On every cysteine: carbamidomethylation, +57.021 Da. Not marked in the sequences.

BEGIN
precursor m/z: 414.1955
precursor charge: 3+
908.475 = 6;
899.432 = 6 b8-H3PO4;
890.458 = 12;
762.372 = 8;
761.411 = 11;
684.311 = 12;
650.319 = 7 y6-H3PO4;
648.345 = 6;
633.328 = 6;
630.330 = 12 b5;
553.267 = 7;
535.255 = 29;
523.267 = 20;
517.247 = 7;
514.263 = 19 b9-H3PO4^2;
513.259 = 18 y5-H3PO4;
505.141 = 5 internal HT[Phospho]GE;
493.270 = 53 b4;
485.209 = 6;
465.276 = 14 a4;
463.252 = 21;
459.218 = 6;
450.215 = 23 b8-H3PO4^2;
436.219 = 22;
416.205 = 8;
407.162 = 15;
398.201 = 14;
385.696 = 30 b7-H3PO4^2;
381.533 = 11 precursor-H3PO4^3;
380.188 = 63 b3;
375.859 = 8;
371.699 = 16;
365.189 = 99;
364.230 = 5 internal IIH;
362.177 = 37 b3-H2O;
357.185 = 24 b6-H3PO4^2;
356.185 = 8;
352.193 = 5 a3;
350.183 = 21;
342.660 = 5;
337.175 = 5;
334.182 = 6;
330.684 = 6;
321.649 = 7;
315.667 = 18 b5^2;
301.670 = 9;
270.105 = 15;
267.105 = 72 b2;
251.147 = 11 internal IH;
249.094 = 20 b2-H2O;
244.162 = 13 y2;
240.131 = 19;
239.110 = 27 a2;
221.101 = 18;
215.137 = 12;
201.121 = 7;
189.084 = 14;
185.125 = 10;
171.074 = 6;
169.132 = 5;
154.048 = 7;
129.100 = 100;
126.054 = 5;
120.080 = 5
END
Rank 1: HEIIHT[Phospho]GEKP [near certain]
Modified residues: phosphorylation on T6; Chemical formula: C51H82N15O19P; Monoisotopic mass: 1239.5649 Da; Cleavages seen: 5 of 9

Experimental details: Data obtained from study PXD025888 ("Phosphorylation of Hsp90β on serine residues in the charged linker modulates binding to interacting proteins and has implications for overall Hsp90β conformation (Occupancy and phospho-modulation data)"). The sample under study is from Homo sapiens. The measurements were made on Orbitrap Fusion.